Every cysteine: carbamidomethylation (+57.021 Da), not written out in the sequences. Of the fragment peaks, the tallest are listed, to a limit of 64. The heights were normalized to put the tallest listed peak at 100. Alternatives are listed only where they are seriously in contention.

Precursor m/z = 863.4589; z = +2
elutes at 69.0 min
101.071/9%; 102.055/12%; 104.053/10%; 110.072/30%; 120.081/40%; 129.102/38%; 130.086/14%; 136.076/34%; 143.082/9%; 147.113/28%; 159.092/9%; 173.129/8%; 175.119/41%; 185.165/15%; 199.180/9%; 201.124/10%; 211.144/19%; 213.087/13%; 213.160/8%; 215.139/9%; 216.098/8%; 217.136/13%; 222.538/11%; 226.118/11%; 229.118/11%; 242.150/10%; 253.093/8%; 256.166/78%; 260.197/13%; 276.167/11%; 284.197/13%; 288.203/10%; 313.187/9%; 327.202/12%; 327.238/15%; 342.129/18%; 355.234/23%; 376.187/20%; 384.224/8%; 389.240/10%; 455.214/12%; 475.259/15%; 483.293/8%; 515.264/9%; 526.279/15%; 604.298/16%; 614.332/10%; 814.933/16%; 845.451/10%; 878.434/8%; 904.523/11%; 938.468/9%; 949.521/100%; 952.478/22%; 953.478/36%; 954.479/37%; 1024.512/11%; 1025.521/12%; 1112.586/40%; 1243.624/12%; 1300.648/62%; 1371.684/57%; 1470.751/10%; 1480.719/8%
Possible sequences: {"AALVAGMYPNLVHVDR": "99%"}
Formula: C77H124N22O21S
Monoisotopic mass: 1724.9032 Da
Organism: Homo sapiens
Neutral mass: 1724.903 Da
Fragment assignments: 104.05 -> imm(M), 110.07 -> imm(H), 136.08 -> imm(Y), 143.08 -> b2, 175.12 -> y1, 185.17 -> int LV-CO, 213.16 -> int LV, 256.17 -> b3, 284.20 -> int ALV, 327.20 -> int NLV, 327.24 -> a4, 355.23 -> b4, 483.29 -> b6, 614.33 -> b7, 949.52 -> y8, 1112.59 -> y9, 1243.62 -> y10, 1300.65 -> y11, 1371.68 -> y12, 1470.75 -> y13

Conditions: Derived from Homo sapiens. Experimental condition: material: bladder tissue; method: LC-MS/MS, Q Exactive HF. The enzyme used for digestion was trypsin. Fragmentation: HCD.